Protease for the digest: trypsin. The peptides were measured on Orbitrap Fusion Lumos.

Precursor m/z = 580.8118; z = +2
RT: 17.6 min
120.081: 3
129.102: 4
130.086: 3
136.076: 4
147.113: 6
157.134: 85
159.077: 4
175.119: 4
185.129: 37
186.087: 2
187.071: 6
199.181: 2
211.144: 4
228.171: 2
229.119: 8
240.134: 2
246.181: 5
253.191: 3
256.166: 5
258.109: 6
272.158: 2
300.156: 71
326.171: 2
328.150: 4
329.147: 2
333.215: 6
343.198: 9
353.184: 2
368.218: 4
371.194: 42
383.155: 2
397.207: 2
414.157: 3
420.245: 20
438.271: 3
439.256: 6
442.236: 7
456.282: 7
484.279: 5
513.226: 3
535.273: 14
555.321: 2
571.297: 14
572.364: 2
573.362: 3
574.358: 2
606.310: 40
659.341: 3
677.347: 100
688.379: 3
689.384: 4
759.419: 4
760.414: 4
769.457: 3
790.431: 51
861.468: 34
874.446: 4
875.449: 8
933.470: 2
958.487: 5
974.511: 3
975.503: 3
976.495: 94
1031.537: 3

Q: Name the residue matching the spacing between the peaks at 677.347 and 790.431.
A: Taking the difference yields 113.084, in agreement with leucine or isoleucine (L/I), residue mass 113.084.

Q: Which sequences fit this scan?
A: ALDALAADSSVK
Reliability: 99%

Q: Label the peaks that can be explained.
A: [(677.347, "y7"), (976.495, "y10"), (157.134, "a2"), (300.156, "b3"), (790.431, "y8"), (371.194, "b4"), (606.310, "y6"), (185.129, "b2"), (861.468, "y9"), (420.245, "y4"), (535.273, "y5"), (343.198, "a4"), (229.119, "int LD"), (456.282, "a5"), (333.215, "y3"), (258.109, "int AAD"), (147.113, "y1"), (187.071, "int DA"), (246.181, "y2"), (484.279, "b5"), (958.487, "y10-H2O"), (256.166, "int ALA"), (129.102, "y1-H2O"), (159.077, "int DA-CO"), (659.341, "y7-H2O"), (130.086, "y1-NH3"), (353.184, "b4-H2O"), (228.171, "y2-H2O"), (272.158, "a3")]

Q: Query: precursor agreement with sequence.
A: Calculated m/z 580.8115 implies an error of +0.5 ppm.

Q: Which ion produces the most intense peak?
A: The ion y7 gives the peak at m/z 677.347; it corresponds to the last 7 residues (AADSSVK), charge 1+.

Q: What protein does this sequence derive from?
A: Fatty acid oxidation complex subunit alpha (fadB, Q9KNI1), residues 42 to 53.

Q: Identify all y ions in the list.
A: y1, y2, y3, y4, y5, y6, y7, y8, y9 and y10.